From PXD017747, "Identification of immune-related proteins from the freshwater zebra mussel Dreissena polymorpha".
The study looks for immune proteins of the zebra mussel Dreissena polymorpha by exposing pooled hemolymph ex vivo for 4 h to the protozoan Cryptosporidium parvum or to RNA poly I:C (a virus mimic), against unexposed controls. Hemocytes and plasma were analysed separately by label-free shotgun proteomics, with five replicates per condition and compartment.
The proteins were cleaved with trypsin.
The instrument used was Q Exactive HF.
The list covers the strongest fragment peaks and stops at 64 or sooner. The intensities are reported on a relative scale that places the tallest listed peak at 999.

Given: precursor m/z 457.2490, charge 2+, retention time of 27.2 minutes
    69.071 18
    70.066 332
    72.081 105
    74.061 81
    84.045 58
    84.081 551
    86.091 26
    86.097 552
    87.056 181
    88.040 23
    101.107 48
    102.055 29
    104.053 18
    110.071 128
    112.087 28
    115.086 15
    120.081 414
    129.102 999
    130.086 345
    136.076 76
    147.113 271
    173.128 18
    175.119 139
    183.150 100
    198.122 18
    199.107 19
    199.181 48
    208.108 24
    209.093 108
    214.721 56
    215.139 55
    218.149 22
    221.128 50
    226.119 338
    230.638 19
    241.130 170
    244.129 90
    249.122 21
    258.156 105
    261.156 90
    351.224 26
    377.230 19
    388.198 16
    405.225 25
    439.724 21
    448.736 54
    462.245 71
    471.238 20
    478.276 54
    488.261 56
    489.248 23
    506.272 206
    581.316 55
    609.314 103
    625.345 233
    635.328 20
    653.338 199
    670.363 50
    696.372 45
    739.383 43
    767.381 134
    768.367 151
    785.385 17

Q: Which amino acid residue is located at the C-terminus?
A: Lysine, symbol K.

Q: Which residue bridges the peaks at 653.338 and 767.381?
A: The match is asparagine (N): gap 114.043, residue mass 114.043.

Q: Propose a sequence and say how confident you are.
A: TRFTFNK [0.99]

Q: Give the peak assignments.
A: 147.113 = y1, 261.156 = y2, 258.156 = b2, 405.225 = b3, 506.272 = b4, 653.338 = b5, 767.381 = b6, 129.102 = y1-18, 130.086 = y1-17, 244.129 = y2-17, 241.130 = b2-17, 388.198 = b3-17, 488.261 = b4-18, 489.248 = b4-17, 635.328 = b5-18, 74.061 = a1, 377.230 = a3, 478.276 = a4, 625.345 = a5, 448.736 = prec-17^2, 84.081 = immonium K-17, 87.056 = immonium N, 101.107 = immonium K, 112.087 = immonium R-17, 120.081 = immonium F

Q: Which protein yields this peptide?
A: Uncharacterized protein (DPMN_145644, A0A9D4J1D9), residues 279 to 285.

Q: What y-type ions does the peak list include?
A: y1 and y2.

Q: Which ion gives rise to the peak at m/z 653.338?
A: Ion b5 is the peak at m/z 653.338: the first 5 residues (TRFTF), charge 1+.